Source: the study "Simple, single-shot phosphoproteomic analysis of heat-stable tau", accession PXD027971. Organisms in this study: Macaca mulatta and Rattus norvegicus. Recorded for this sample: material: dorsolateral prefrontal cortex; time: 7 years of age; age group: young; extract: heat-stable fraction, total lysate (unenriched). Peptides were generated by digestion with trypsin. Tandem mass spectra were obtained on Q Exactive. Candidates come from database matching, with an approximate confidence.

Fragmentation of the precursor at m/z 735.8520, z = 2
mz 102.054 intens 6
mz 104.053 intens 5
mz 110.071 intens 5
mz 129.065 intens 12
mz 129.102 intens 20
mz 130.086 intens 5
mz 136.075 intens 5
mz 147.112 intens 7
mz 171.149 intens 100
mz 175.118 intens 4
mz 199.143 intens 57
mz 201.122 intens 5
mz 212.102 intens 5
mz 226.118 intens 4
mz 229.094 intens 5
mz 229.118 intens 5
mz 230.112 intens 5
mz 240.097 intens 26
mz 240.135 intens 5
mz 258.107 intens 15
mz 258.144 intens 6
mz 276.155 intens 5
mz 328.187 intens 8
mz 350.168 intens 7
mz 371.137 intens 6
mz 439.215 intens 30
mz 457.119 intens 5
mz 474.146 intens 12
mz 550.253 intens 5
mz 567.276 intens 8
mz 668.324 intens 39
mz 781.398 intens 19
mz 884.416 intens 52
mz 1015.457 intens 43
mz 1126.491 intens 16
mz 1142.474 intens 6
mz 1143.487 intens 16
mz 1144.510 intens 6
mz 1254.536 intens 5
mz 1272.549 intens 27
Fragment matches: y1 = 147.112; y2 = 276.155; y3 = 439.215; y4 = 567.276; y5 = 668.324; y7 = 884.416; y8 = 1015.457; y10 = 1272.549; b2 = 199.143; b3 = 328.187; y1-18 = 129.102; y1-17 = 130.086; y2-18 = 258.144; y4-17 = 550.253; y9-17 = 1126.491; y10-18 = 1254.536; a2 = 171.149; internal VE-28 = 201.122; internal TQ-18 = 212.102; internal VE = 229.118; internal TQ = 230.112; internal EQ-18 = 240.097; internal EQ = 258.107; immonium E = 102.054; immonium M = 104.053; immonium Y = 136.075
Putative peptide: VVEQMCITQYEK - almost certain, 99%
Elemental formula: C63H103N15O21S2; Calculated monoisotopic mass: 1469.6894 Da; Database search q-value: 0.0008; Order taken from the database: C6-I7